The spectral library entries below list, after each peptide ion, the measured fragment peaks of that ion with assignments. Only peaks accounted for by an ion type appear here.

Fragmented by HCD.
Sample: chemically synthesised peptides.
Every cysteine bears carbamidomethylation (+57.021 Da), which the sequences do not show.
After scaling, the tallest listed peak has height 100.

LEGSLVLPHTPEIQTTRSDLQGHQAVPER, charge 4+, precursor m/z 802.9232
102.055 4 imm. E
110.071 39 imm. H
171.113 5 internal-AV
173.128 6 internal-SL-CO
175.119 33 y1
183.149 10 internal-LP-CO
185.165 7 internal-LV-CO
195.088 5 internal-GH
197.129 8 internal-VP
199.108 8 internal-TP
201.124 12 internal-SL
207.124 10 internal-PH-CO
211.144 7 internal-LP
213.160 6 internal-LV
215.139 37 a2
227.102 12 internal-PE
235.119 100 internal-PH
239.114 19 internal-HT
240.135 27 internal-GSL-H2O
243.134 28 b2
256.093 11 internal-EGS-H2O
258.144 15 internal-GSL
274.104 4 internal-EGS
300.155 8 b3
328.150 5 internal-TPE
336.168 16 internal-PHT
341.184 12 y9³⁺
348.204 4 internal-LPH
357.214 9 internal-GSLV
359.192 5 a4
369.176 23 b4-H2O
384.188 14 y3-NH3
387.188 13 b4
401.215 23 y3
468.248 10 internal-PEIQ
472.278 7 a5
500.278 9 b5
571.324 16 y5
682.341 4 y6-NH3
699.383 15 y6
721.368 8 y19³⁺
797.403 4 y14²⁺
836.448 5 y7
847.932 5 y15²⁺
893.453 7 y8
911.952 5 y16²⁺
912.456 9 y16²⁺+i
968.504 15 y17²⁺
1033.024 5 y18²⁺
1072.547 4 y19-H2O²⁺
1073.047 9 y19-NH3²⁺
1081.551 73 y19²⁺
1085.592 5 b20-H2O²⁺
1123.057 10 y20-H2O²⁺
1123.573 15 y20-NH3²⁺
1132.082 28 y20²⁺
1134.599 10 y10
1200.593 9 y21²⁺
1240.627 6 y22-NH3²⁺
1249.134 26 y22²⁺
How sure: 0.99